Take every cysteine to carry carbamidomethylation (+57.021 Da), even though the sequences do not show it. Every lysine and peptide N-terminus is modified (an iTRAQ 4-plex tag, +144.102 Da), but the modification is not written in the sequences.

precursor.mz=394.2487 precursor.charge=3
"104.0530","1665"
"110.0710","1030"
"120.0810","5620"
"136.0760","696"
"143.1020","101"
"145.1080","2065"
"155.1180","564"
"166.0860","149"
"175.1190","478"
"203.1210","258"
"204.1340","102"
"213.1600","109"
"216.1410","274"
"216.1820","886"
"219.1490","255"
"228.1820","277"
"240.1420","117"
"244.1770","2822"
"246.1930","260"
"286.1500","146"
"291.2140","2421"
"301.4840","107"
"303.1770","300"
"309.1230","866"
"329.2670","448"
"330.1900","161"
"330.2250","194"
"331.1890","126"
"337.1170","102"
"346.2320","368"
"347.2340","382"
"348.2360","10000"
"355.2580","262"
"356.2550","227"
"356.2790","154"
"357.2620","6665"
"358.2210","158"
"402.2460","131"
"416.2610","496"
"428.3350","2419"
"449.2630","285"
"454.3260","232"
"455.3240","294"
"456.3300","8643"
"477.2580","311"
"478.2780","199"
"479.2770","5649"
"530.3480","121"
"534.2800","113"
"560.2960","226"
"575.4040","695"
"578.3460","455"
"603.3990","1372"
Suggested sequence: VLVFVMGK 99%
Molecular formula: C51[13C]6H97N11[15N]2O11S; Theoretical neutral mass: 1179.7293 Da; Share of listed intensity explained: 84%; Cleavages seen: 7 of 7; Residues whose order the peaks leave open: none
Ions assigned:
y1 +K	291.2140
y2 +G	348.2360
y3 +M	479.2770
y3^2	240.1420
y4 +V	578.3460
b1 +V	244.1770
b2 +L	357.2620
b3 +V	456.3300
b4 +F	603.3990
y2-H2O	330.2250
a1	216.1820
a2	329.2670
a3	428.3350
a4	575.4040
internal LV	213.1600
imm M	104.0530
imm F	120.0810
whole tag	145.1080

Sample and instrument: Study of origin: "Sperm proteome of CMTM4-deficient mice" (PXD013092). Sampled organism(s): Mus musculus. Cmtm4 knockout mice made by CRISPR-Cas9 show male infertility. Sperm proteins from pooled knockout and wild-type mice were compared by iTRAQ-labelled quantitative proteomics. Sample details: material: sperm; itraq mix: Cmtm4 knockout and wild type. The protein sample was treated with trypsin for digestion. The experiment used Q Exactive as its mass spectrometer.